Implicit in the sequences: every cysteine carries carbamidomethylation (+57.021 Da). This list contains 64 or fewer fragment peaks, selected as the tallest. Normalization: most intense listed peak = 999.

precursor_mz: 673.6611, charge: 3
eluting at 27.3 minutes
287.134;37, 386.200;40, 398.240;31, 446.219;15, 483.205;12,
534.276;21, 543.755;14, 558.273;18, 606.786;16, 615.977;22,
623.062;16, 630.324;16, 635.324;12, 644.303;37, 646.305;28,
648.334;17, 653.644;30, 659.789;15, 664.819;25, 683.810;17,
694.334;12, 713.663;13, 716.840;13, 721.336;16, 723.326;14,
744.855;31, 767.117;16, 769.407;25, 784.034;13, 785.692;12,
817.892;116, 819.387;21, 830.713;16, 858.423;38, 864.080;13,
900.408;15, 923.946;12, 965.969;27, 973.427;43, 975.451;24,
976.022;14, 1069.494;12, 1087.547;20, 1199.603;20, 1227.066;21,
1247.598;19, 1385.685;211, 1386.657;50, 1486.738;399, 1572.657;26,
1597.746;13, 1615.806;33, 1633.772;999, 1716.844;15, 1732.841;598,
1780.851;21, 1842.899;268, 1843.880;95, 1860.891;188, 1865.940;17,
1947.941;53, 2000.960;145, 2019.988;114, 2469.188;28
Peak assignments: y14 = 1633.772 | y15 = 1732.841 | y16-H2O = 1842.899 | y16 = 1860.891 | y16-NH3 = 1843.880 | y17 = 1947.941 | y8 = 973.427 | b4 = 386.200 | y15-NH3^2+ = 858.423 | b3 = 287.134 | y4 = 398.240 | y17-NH3^2+ = 965.969 | y11^2+ = 664.819 | y10 = 1199.603 | y5 = 558.273 | y6 = 721.336 | y9^2+ = 543.755 | y9-NH3 = 1069.494
Proposed peptide: ASQVFTGEIIDHYCPPGK
Confidence in the match: 99%
Lower-ranked matches: n/a
PTMs: only the fixed ones; Molecular formula: C90H135N23O28S; Theoretical neutral mass: 2017.9568 Da; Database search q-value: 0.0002; Order not shown by the fragments: F5-G7, D11-H12, P15-K18

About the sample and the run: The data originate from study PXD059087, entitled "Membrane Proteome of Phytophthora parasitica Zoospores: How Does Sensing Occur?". The sample was sourced from Phytophthora nicotianae. Sample conditions: material: zoospore flagella membrane fraction; time: zoospore stage; medium: V8 liquid medium, then 2% water agar for 7 days, zoospores released in water; extract: membrane-enriched (Mem-PER), SDS-PAGE gel band in-gel tryptic digest. Protein cleavage by trypsin. Instrument for these spectra: timsTOF Pro.